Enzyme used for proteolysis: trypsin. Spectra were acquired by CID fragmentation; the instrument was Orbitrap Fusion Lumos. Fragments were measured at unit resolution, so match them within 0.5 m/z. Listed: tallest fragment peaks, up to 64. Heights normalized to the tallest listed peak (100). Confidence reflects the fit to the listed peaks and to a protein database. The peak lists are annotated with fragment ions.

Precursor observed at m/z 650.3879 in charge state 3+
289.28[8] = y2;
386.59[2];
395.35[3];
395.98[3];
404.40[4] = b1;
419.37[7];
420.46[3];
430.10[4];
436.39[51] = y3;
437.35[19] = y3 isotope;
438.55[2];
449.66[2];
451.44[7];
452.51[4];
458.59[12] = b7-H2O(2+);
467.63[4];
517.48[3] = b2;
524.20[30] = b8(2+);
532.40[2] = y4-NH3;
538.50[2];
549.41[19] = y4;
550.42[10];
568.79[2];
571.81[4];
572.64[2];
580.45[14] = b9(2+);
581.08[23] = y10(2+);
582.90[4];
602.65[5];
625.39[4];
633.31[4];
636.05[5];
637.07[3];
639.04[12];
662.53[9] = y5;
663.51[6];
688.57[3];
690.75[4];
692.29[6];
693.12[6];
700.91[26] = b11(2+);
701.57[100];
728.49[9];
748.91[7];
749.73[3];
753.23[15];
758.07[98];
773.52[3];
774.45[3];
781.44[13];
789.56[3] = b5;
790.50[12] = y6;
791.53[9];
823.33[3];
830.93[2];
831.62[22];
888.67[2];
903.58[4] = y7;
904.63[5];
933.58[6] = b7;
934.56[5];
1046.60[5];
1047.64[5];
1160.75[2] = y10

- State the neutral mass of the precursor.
  Taking the proton mass 1.00728 off the m/z and then multiplying by 3 gives 1948.142 Da.

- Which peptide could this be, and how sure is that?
  1. (tmtpro)-VLGNTSGLLQLLFNR: 99%

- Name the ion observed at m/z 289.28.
  At m/z 289.28 the ion is y2, which denotes the last 2 residues (NR), charge 1+.

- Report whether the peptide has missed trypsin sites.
  No, none.